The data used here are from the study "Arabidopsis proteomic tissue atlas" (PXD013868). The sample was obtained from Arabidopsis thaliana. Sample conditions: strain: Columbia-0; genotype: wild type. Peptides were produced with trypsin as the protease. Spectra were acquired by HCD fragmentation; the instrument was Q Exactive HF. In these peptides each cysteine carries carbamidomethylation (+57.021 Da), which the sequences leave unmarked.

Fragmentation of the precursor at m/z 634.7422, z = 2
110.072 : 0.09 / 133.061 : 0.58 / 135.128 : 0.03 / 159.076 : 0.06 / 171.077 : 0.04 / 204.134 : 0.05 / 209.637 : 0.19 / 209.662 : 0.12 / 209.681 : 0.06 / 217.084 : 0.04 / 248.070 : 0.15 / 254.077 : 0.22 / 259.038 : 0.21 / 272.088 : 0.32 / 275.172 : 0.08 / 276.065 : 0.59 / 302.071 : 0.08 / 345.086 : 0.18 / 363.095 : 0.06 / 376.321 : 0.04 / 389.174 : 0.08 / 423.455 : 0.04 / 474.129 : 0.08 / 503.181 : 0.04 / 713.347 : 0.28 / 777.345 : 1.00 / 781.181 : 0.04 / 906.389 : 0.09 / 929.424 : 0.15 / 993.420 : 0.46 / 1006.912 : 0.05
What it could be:
1. DCSEPM(ox)EEAGK (99%)
Modifications: oxidation on M6; Formula: C48H77N13O23S2; Monoisotopic mass: 1267.4697 Da; Mass error: +0.1 ppm; Intensity explained: 60%; Bonds covered: 5 of 10
Peak annotations: y2 (204.134) | internal SE (217.084) | a2 (248.070) | y3 (275.172) | b2 (276.065) | b3-H2O (345.086) | b3 (363.095) | y7++ (389.174) | b4-H2O (474.129) | internal EPM(ox)E (503.181) | y7-CH4SO (713.347) | y7 (777.345) | y8 (906.389) | y9-CH4SO (929.424) | y9 (993.420)